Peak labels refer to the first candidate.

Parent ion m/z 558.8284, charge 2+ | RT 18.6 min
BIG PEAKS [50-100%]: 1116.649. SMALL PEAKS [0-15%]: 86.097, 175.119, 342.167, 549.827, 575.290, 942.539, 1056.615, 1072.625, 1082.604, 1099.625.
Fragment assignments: Imm-L/I (86.097) | y1 (175.119) | p-H2O++ (549.827) | b8 (942.539) | p (1116.649)
Call: STIRNLKER
P(correct): 60%
Observed mass: 1115.642 Da

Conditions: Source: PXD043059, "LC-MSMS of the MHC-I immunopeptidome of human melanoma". Taxon: Homo sapiens. Recorded for this sample: extract: MHC class I immunoprecipitated peptides. The experiment did not involve protease digestion of the sample. Measurements were performed with orbitrap as the instrument.